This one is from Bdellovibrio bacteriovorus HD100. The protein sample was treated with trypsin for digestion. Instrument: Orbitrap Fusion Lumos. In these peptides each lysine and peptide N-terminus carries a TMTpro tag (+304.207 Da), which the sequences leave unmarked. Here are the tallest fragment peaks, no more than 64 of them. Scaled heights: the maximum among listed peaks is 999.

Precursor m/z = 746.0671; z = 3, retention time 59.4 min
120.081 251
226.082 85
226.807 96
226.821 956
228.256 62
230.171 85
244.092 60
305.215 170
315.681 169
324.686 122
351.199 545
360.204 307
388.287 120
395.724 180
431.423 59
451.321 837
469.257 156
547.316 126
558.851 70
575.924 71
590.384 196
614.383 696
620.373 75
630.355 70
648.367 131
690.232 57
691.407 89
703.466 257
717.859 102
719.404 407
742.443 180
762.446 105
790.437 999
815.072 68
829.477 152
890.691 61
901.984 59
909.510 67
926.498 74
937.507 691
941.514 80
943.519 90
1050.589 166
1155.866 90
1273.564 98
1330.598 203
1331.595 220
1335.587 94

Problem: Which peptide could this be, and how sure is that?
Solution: NQTAAFINENSQYK
Assignment confidence: 99%
Other possibilities: n/a

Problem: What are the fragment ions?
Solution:
ion	m/z
immonium F	120.081
int(NE-H2O)	226.082
int(NE)	244.092
whole tag	305.215
y1	451.321
b2	547.316
y2	614.383
a3	620.373
b3-H2O	630.355
b3	648.367
a4	691.407
b4	719.404
y3	742.443
a5	762.446
b5	790.437
y4	829.477
a6	909.510
y5-NH3	926.498
b6	937.507
y5	943.519
b7	1050.589

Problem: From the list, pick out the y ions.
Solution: y1, y2, y3, y4 and y5.

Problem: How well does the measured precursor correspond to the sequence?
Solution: The calculated m/z comes out at 746.0666, for an error of +0.6 ppm.

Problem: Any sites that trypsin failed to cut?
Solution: Zero missed sites.

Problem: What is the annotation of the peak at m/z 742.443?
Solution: m/z 742.443 represents y3, namely the last 3 residues (QYK), charge 1+.